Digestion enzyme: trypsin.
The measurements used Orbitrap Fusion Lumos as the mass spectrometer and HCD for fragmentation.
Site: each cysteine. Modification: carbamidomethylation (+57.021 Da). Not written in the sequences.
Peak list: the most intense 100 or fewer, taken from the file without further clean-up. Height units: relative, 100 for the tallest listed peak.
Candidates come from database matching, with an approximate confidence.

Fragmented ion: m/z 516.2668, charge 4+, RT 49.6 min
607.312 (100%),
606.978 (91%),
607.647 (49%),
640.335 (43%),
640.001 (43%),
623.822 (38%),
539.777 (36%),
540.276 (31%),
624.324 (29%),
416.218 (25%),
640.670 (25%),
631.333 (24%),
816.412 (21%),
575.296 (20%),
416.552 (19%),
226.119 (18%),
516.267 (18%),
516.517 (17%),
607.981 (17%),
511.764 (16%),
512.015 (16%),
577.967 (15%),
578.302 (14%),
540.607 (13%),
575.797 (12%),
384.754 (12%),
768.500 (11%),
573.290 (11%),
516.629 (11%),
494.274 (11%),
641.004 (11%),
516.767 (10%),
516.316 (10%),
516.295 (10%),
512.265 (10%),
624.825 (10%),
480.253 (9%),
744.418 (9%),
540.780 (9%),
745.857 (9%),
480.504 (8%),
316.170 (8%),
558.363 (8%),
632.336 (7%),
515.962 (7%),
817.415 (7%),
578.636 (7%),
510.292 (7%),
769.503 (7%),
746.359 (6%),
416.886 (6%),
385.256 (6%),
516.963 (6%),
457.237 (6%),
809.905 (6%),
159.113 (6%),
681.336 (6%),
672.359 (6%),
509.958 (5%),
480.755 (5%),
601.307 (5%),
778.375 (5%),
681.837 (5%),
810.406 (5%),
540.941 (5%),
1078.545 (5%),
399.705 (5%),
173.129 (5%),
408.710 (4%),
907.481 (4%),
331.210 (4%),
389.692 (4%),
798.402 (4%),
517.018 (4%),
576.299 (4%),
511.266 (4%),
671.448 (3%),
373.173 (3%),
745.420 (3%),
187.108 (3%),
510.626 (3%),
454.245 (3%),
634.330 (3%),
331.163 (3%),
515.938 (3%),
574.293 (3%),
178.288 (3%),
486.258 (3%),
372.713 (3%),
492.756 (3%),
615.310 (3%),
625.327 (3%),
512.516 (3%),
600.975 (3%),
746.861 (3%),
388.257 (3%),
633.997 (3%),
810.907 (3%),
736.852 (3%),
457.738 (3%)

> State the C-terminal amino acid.
R, arginine.

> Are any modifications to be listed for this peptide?
The answer is no.

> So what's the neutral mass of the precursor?
2061.038 Da, from (m/z − 1.00728) × 4.

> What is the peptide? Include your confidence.
GSVSLKEDPAGNYIHYGVR - 0.99

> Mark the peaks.
159.113 -> internal-SV-CO, 187.108 -> internal-SV, 226.119 -> b3-H2O, 316.170 -> y5 2+, 331.163 -> b4, 331.210 -> y3, 372.713 -> y6 2+, 373.173 -> internal-KED, 399.705 -> b8-H2O 2+, 408.710 -> b8 2+, 416.218 -> y11 3+, 416.552 -> y11 3+ M+1, 416.886 -> y11 3+ M+2, 454.245 -> y7 2+, 457.237 -> b9 2+, 457.738 -> b9 2+ M+1, 480.253 -> y17 4+, 480.504 -> y17 4+ M+1, 480.755 -> y17 4+ M+2, 486.258 -> internal-LKED, 492.756 -> b10 2+, 494.274 -> y4, 511.266 -> y8 2+, 511.764 -> parent-H2O 4+, 512.015 -> parent-NH3 4+, 512.265 -> parent-NH3 4+ M+1, 512.516 -> parent-NH3 4+ M+2, 516.267 -> parent 4+, 516.517 -> parent 4+ M+1, 516.767 -> parent 4+ M+2, 517.018 -> parent 4+ M+3, 539.777 -> y9 2+, 540.276 -> y9 2+ M+1, 540.780 -> y9 2+ M+2, 575.296 -> y10 2+, 575.797 -> y10 2+ M+1, 576.299 -> y10 2+ M+2, 577.967 -> y15 3+, 578.302 -> y15 3+ M+1, 578.636 -> y15 3+ M+2, 606.978 -> y16 3+, 607.312 -> y16 3+ M+1, 607.647 -> y16 3+ M+2, 607.981 -> y16 3+ M+3, 615.310 -> y11-NH3 2+, 623.822 -> y11 2+, 624.324 -> y11 2+ M+1, 624.825 -> y11 2+ M+2, 625.327 -> y11 2+ M+3, 631.333 -> y5, 632.336 -> y5 M+1, 640.001 -> y17 3+, 640.335 -> y17 3+ M+1, 640.670 -> y17 3+ M+2, 641.004 -> y17 3+ M+3, 681.336 -> y12 2+, 681.837 -> y12 2+ M+1, 736.852 -> y13-H2O 2+, 744.418 -> y6, 745.420 -> y6 M+1, 745.857 -> y13 2+, 746.359 -> y13 2+ M+1, 746.861 -> y13 2+ M+2, 798.402 -> b8-H2O, 809.905 -> y14 2+, 810.406 -> y14 2+ M+1, 810.907 -> y14 2+ M+2, 816.412 -> b8, 817.415 -> b8 M+1, 907.481 -> y7, 1078.545 -> y9